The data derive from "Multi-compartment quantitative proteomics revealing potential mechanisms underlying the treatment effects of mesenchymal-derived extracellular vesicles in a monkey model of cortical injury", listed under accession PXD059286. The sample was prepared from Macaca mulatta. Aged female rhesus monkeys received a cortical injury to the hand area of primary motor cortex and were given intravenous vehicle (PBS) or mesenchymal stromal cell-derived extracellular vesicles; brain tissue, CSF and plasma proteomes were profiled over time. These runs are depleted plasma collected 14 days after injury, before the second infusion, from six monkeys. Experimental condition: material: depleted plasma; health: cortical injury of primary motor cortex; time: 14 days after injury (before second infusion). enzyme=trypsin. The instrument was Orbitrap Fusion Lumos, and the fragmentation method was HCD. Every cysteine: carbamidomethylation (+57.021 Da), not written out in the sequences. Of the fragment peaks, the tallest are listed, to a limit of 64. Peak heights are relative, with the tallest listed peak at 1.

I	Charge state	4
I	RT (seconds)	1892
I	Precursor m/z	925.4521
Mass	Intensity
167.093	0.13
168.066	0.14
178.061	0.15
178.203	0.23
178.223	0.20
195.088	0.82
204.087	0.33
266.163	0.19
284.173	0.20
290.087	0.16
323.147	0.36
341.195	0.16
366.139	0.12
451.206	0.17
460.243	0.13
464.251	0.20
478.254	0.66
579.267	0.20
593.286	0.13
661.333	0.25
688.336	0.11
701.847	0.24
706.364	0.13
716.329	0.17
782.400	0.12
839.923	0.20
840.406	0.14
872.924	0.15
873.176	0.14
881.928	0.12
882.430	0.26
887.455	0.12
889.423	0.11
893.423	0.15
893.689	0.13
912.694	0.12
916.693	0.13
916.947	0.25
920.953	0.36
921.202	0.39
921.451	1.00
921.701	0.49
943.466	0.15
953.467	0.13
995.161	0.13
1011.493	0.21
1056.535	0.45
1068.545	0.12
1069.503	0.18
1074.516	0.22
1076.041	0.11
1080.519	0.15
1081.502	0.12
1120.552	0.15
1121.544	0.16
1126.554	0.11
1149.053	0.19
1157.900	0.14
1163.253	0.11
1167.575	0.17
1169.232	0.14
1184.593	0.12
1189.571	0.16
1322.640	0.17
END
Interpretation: GHQQQHGLGHGHKFKLDDDLEHQGGHVLDHGHK (almost certain)
Modified residues: none | Chemical formula: C159H236N56O48 | Calculated mass: 3697.7748 Da | Matched intensity: 62% | Bonds covered: 18 of 32 | Protein's organism: Macaca mulatta
Peaks accounted for: 167.093 (a2), 195.088 (b2), 266.163 (y2-H2O), 284.173 (y2), 323.147 (b3), 341.195 (y3), 451.206 (b4), 460.243 (y4-H2O), 478.254 (y4), 579.267 (b5), 593.286 (y5), 661.333 (y12++), 701.847 (b13++), 706.364 (y6), 716.329 (b6), 782.400 (y14++), 887.455 (b16-NH3++), 920.953 (precursor-H2O++++), 921.202 (precursor-NH3++++), 921.451 (precursor-NH3++++ M+1), 921.701 (precursor-NH3++++ M+2), 943.466 (b9), 995.161 (y27+++), 1011.493 (y18++), 1056.535 (y10), 1074.516 (b29+++), 1080.519 (b10), 1149.053 (y20++), 1167.575 (y11-NH3), 1184.593 (y11), 1189.571 (b21++)